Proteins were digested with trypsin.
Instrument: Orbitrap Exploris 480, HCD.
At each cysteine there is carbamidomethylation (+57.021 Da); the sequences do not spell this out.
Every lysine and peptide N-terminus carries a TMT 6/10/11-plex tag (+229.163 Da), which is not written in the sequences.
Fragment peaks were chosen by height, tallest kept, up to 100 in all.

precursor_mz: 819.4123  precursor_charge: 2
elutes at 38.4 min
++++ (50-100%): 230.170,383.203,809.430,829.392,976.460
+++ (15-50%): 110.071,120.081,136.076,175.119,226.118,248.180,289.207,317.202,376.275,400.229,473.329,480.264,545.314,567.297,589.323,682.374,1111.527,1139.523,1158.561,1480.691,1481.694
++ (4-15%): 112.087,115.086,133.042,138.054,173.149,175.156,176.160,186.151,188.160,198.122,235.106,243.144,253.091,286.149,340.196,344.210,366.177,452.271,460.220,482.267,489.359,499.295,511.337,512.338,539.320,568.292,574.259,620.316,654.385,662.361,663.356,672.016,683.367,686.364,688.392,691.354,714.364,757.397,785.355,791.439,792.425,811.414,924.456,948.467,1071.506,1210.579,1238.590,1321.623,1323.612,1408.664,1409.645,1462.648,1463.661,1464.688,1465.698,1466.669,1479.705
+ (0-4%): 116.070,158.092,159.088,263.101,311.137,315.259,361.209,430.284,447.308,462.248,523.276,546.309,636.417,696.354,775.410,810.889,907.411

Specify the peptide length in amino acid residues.
It contains 11 residues.

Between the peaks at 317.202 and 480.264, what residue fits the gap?
The spacing of 163.062 matches tyrosine (Y), whose residue mass is 163.063.

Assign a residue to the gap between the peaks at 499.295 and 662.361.
A gap of 163.066 fits tyrosine (Y), residue mass 163.063.

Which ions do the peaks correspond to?
175.119 -> y1 | 400.229 -> y3 | 499.295 -> y4 | 662.361 -> y5 | 809.430 -> y6 | 924.456 -> y7 | 1158.561 -> y9 | 1321.623 -> y10 | 317.202 -> b1 | 480.264 -> b2 | 567.297 -> b3 | 714.364 -> b4 | 829.392 -> b5 | 976.460 -> b6 | 1139.523 -> b7 | 1238.590 -> b8 | 158.092 -> y1-NH3 | 286.149 -> y2-NH3 | 383.203 -> y3-NH3 | 482.267 -> y4-NH3 | 696.354 -> b4-H2O | 289.207 -> a1 | 452.271 -> a2 | 948.467 -> a6 | 1111.527 -> a7 | 198.122 -> internal PQ-CO | 226.118 -> internal PQ | 235.106 -> internal SF | 263.101 -> internal FD | 311.137 -> internal FY | 112.087 -> imm R-NH3 | 120.081 -> imm F | 136.076 -> imm Y | 230.170 -> tag ion

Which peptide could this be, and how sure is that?
SYSFDFYVPQR
ID confidence: high

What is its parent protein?
Out at first protein homolog (OAF, Q86UD1), residues 251 to 261.

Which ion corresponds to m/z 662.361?
The ion y5 accounts for m/z 662.361: the last 5 residues (YVPQR), charge 1+.

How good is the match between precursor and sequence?
Calculated m/z: 819.4117; error: +0.7 ppm.

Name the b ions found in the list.
b1, b2, b3, b4, b5, b6, b7 and b8.